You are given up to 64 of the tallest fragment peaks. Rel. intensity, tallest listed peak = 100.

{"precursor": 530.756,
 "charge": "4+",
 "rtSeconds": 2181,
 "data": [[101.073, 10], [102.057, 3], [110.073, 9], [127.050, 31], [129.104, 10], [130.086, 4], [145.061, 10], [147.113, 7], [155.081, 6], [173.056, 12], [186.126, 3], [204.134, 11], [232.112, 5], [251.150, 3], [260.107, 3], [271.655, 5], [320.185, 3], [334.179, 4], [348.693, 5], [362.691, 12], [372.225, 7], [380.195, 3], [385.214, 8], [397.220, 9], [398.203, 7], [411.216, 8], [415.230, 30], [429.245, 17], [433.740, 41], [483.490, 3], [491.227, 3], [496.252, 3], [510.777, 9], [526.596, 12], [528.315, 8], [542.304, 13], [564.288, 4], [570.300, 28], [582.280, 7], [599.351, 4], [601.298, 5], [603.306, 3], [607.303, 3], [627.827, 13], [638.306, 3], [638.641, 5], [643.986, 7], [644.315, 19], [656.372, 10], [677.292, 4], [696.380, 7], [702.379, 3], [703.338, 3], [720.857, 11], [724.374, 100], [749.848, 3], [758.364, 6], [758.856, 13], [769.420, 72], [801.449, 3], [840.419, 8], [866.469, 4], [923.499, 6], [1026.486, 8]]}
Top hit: GDQELHGEPTRIQEDPNGK - 99%
Modifications: none | Theoretical neutral mass: 2118.9930 Da | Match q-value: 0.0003 | Protein: Cell adhesion molecule 3 (CADM3, Q8N126) | Protein positions: 168-186 | Organism: Homo sapiens
Annotated peaks:
m/z 110.073: Imm-H
m/z 129.104: y1-H2O
m/z 130.086: y1-NH3
m/z 145.061: a2
m/z 147.113: y1
m/z 173.056: b2
m/z 186.126: y2-H2O
m/z 204.134: y2
m/z 380.195: internal ELH
m/z 397.220: y4-H2O
m/z 398.203: y4-NH3
m/z 415.230: y4
m/z 526.596: y14³⁺
m/z 564.288: y15³⁺
m/z 570.300: y10-H2O²⁺
m/z 607.303: y16³⁺
m/z 627.827: y11²⁺
m/z 720.857: y13²⁺

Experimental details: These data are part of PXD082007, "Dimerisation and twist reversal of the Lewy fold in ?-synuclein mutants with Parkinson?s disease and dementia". This sample is of Homo sapiens origin. Experimental condition: material: brain; extract: sarkosyl-insoluble fraction; method: label-free LC-MS/MS, Q Exactive Plus. enzyme=trypsin. Frag. method: HCD.